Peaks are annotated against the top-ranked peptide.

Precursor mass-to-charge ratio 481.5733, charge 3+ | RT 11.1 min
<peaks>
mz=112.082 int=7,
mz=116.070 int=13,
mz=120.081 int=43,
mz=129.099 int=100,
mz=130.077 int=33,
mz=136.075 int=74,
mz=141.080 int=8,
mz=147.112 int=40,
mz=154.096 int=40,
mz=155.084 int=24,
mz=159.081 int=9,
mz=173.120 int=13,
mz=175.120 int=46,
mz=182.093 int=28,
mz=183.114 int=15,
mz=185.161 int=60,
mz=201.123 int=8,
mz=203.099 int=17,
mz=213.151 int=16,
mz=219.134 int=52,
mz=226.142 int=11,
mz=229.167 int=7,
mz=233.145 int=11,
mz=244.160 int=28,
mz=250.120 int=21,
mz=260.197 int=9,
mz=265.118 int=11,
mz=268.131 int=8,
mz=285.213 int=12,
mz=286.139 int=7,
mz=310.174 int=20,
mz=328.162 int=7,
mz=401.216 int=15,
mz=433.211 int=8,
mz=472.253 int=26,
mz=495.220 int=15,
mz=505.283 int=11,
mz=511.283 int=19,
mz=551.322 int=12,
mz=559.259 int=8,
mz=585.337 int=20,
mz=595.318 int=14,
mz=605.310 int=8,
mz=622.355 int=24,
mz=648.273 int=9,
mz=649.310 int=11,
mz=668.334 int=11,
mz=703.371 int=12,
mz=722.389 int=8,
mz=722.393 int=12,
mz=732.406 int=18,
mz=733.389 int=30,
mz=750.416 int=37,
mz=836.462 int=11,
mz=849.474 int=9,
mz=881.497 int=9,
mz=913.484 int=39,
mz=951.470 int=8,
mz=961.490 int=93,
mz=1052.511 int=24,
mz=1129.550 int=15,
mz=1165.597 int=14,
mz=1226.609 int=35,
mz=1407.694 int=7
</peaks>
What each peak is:
ion	m/z
imm(Y)	136.075
y1	175.120
y4	472.253
y9	1052.511
a2	250.120
y5	585.337
y3	401.216
y10	1165.597
y6	722.393
y8	951.470
Best candidate: NYLTNDHLAPER
Confidence in the match: 99%
Next best: none in contention
Calculated mass: 1441.6950 Da
Precursor error: +2.1 ppm
Intensity explained: 19%
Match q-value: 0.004
Order taken from the database: N1-Y2, N5-D6, P10-E11

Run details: Proteins were digested with trypsin.